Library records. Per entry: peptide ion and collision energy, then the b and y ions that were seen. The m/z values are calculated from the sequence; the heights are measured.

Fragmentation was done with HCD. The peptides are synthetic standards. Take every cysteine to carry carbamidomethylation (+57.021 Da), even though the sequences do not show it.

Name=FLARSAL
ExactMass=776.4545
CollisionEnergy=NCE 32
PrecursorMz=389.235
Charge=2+
<132.102, 50> y1
<261.160, 30> b2
<290.171, 10> y3
<332.197, 10> b3
<446.272, 50> y4
<488.298, 20> b4
<517.309, 1000> y5
<575.330, 20> b5
<630.393, 460> y6
<646.367, 30> b6

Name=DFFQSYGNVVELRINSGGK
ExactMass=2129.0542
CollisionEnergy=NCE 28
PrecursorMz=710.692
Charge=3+
<147.113, 20> y1
<261.156, 20> y3
<263.103, 290> b2
<348.188, 20> y4
<410.171, 80> b3
<487.275, 20> y9++
<536.809, 30> y10++
<586.343, 30> y11++
<625.262, 20> b5
<643.365, 50> y12++
<671.875, 310> y13++
<731.416, 20> y7
<753.407, 340> y14++
<796.923, 1000> y15++
<844.500, 20> y8
<860.952, 370> y16++
<934.487, 230> y17++
<973.543, 40> y9
<1072.611, 70> y10
<1342.744, 20> y13

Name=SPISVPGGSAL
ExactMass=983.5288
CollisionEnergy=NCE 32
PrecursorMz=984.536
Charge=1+
<185.092, 50> b2
<203.139, 10> y2
<298.176, 110> b3
<385.208, 120> b4
<404.214, 20> y5
<484.277, 50> b5
<501.267, 1000> y6
<600.335, 50> y7

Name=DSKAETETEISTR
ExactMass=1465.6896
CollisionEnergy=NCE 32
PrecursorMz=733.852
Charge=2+
<175.119, 100> y1
<203.066, 20> b2
<331.161, 80> b3
<363.199, 120> y3
<402.198, 240> b4
<476.283, 130> y4
<531.241, 130> b5
<605.325, 80> y5
<632.289, 30> b6
<632.823, 300> y11++
<676.339, 250> y12++
<706.373, 260> y6
<761.331, 30> b7
<835.416, 260> y7
<936.463, 640> y8
<991.421, 10> b9
<1065.506, 760> y9
<1136.543, 1000> y10
<1264.638, 10> y11